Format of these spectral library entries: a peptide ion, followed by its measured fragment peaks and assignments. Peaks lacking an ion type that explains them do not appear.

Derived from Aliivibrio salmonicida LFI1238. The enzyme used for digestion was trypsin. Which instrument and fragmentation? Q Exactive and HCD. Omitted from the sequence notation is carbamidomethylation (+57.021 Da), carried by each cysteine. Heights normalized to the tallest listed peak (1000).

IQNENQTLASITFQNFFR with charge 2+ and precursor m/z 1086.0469
175.119(229) (y1)
225.123(129) (b2-NH3)
226.082(247) (internal-NE-H2O)
242.149(420) (b2)
243.109(257) (internal-QN)
244.093(265) (internal-NE)
322.187(143) (y2)
356.191(146) (b3)
358.135(134) (internal-NEN)
372.150(133) (internal-QNE)
469.255(110) (y3)
485.235(115) (b4)
486.192(116) (internal-QNEN)
583.297(201) (y4)
599.276(86) (b5)
710.310(81) (b6-NH3)
711.358(213) (y5)
727.335(84) (b6)
811.360(73) (b7-NH3)
858.425(320) (y6)
959.472(809) (y7)
1072.556(321) (y8)
1159.589(921) (y9)
1230.627(1000) (y10)
1343.710(527) (y11)
1444.758(561) (y12)
1572.812(196) (y13)
1686.857(192) (y14)
1687.863(218) (y14 M+1)
1929.949(110) (y16)
Certainty: 99%

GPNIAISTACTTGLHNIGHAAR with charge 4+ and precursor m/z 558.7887
155.081(240) (b2)
157.133(646) (internal-IA-CO)
171.076(307) (internal-ST-H2O)
175.119(357) (y1)
185.128(294) (internal-IA)
189.087(144) (internal-ST)
200.139(406) (internal-NI-CO)
201.123(143) (internal-IS)
212.103(353) (internal-PN)
228.134(189) (internal-NI)
246.156(172) (y2)
269.124(626) (b3)
317.193(334) (y3)
354.213(724) (a4)
382.208(272) (b4)
425.250(189) (a5)
436.219(308) (b5-NH3)
438.233(565) (y8++)
453.245(377) (b5)
511.273(996) (y5)
523.288(410) (y10++)
566.330(247) (b6)
573.810(714) (y11++)
624.336(604) (y12++)
695.839(146) (y13-NH3++)
704.348(940) (y13++)
738.401(1000) (y7)
739.867(470) (y14++)
790.390(253) (y15++)
833.906(594) (y16++)
875.458(775) (y8)
1045.564(310) (y10)
1146.614(192) (y11)
Certainty: 99%

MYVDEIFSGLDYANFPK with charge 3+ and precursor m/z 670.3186
143.118(299) (internal-GL-CO)
147.113(267) (y1)
171.113(188) (internal-GL)
207.113(171) (internal-FS-CO)
215.103(189) (internal-VD)
215.139(129) (internal-EI-CO)
217.097(194) (internal-FS-H2O)
226.155(191) (y2-H2O)
229.118(159) (internal-LD)
235.108(198) (internal-FS)
243.134(141) (internal-EI)
244.166(1000) (y2)
245.077(369) (internal-DE)
251.103(340) (internal-DY-CO)
258.145(127) (internal-SGL)
267.116(803) (a2)
279.098(205) (internal-DY)
286.140(179) (internal-GLD)
295.111(428) (b2)
344.145(300) (internal-VDE)
349.150(188) (internal-YAN)
358.161(336) (internal-DEI)
373.172(163) (internal-SGLD)
378.165(140) (internal-YVD)
391.234(326) (y3)
505.277(288) (y4)
509.207(132) (b4)
576.315(437) (y5)
638.248(213) (b5)
739.377(561) (y6)
751.332(145) (b6)
854.404(753) (y7)
1024.512(182) (y9)
1111.542(205) (y10)
Certainty: 99%

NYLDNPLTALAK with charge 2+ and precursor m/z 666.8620
129.102(100) (y1-H2O)
130.086(49) (y1-NH3)
136.076(518) (imm(Y))
147.113(96) (y1)
183.149(32) (internal-PL-CO)
201.123(26) (y2-NH3)
211.144(29) (internal-PL)
218.150(99) (y2)
229.118(30) (internal-LD)
230.077(30) (internal-DN)
250.118(1000) (a2)
261.087(46) (b2-NH3)
278.113(246) (b2)
294.181(53) (internal-PLT-H2O)
312.191(36) (internal-PLT)
331.234(57) (y3)
373.186(40) (b3-H2O)
374.170(39) (b3-NH3)
383.228(47) (internal-PLTA)
391.197(144) (b3)
402.271(74) (y4)
496.313(27) (internal-PLTAL)
503.318(75) (y5)
713.454(176) (y7)
827.497(76) (y8)
942.524(132) (y9)
1055.610(101) (y10)
Certainty: 99%

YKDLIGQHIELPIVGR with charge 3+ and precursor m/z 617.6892
136.076(668) (imm(Y))
175.119(326) (y1)
185.165(439) (internal-IV-CO)
201.123(258) (internal-DL-CO)
213.160(208) (internal-IV)
229.118(279) (internal-DL)
232.140(276) (y2)
275.139(150) (b2-NH3)
292.165(258) (b2)
323.146(157) (internal-GQH)
331.208(141) (y3)
407.192(162) (b3)
517.311(344) (y9++)
541.345(1000) (y5)
609.851(184) (y11++)
654.429(380) (y6)
666.393(167) (y12++)
780.448(414) (y14++)
783.472(924) (y7)
896.556(572) (y8)
1033.615(336) (y9)
1218.695(164) (y11)
Certainty: 99%